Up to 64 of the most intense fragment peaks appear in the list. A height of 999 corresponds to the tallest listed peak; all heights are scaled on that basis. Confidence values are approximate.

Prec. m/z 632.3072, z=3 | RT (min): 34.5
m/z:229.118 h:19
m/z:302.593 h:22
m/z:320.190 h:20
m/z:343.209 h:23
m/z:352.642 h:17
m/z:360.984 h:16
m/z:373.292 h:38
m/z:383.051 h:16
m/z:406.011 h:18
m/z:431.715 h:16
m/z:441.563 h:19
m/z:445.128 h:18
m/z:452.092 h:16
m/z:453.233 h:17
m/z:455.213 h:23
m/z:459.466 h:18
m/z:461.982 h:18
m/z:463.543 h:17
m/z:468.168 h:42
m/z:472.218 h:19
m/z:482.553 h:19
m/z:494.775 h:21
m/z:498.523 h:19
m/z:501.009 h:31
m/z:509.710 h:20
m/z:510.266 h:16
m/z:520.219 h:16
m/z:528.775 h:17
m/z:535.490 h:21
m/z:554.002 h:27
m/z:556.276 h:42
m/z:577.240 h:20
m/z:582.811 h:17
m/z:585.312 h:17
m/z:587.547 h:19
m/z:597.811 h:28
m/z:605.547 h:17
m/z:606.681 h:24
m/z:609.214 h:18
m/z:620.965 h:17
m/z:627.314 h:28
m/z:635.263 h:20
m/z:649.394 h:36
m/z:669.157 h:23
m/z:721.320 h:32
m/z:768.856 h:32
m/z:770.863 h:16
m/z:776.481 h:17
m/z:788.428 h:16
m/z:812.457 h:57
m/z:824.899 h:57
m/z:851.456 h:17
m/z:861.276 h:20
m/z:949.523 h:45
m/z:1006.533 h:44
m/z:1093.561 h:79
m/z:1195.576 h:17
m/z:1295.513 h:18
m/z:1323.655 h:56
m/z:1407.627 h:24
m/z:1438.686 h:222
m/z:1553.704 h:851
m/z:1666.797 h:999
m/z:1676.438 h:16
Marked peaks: {"649.39": "y5", "812.46": "y6 +Y", "949.52": "y7 +H", "1006.53": "y8 +G", "1093.56": "y9 +S", "597.81": "y10 2+ +T", "1323.66": "y11 +E", "1438.69": "y12 +D", "1553.70": "y13 +D", "1666.80": "y14 +L", "229.12": "b2 +DL", "768.86": "y13-NH3 2+", "824.90": "y14-H2O 2+", "577.24": "HYEF internal"}
Rank 1: DLLDDETSGHYEFLLK (0.99)
Formula: C85H127N19O30 | Theoretical neutral mass: 1893.8996 Da | Error: +0.1 ppm | Matched intensity: 71% | Bond coverage: 10 of 15 | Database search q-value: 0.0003 | Stretches of unproven order: D1-L2, E12-K16

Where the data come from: The biological source of the sample is Phytophthora nicotianae. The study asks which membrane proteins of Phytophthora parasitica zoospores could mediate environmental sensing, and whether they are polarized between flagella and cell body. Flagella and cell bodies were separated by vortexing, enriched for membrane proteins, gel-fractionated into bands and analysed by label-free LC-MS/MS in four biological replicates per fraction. The sample: material: zoospore cell body membrane fraction; time: zoospore stage; medium: V8 liquid medium, then 2% water agar for 7 days, zoospores released in water; extract: membrane-enriched (Mem-PER), SDS-PAGE gel band in-gel tryptic digest. The peptides result from digestion with trypsin. Mass spectrometer used: timsTOF Pro.